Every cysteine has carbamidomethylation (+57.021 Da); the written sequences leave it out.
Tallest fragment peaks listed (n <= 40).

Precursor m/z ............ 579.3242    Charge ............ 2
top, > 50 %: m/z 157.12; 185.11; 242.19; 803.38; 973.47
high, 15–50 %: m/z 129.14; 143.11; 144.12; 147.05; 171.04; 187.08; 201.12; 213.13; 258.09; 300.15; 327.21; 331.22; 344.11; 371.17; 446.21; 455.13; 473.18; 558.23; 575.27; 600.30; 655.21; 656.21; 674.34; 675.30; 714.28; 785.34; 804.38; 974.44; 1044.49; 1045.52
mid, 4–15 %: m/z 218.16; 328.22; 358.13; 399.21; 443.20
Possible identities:
1) LAGIEVEDIAK [0.99]
Formula: C51H88N12O18
Explained intensity: 66%
Cleavages seen: 10 of 10
Protein: Glycine dehydrogenase (decarboxylating) (gcvP, Q10UY1)
Location: 839-849
Protein's organism: Trichodesmium erythraeum
Measured neutral mass: 1156.634 Da
Order not shown by the fragments: none
Fragment annotation: y1-H2O 129.14, y1 147.05, a2 157.12, b2 185.11, y2-NH3 201.12, y2 218.16, b3 242.19, a4 327.21, y3 331.22, y4 446.21, y5-NH3 558.23, y5 575.27, y6 674.34, y6 M+1 675.30, y7-H2O 785.34, y7 803.38, y7 M+1 804.38, y9 973.47, y9 M+1 974.44, y10 1044.49, y10 M+1 1045.52

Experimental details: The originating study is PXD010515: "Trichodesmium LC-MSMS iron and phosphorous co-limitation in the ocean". The sample analysed here came from Trichodesmium erythraeum IMS101. Sample details: strain: IMS101. Proteins were cut into peptides with trypsin. The instrument used was Orbitrap Fusion. Fragments were measured at unit resolution, so match them within 0.5 m/z.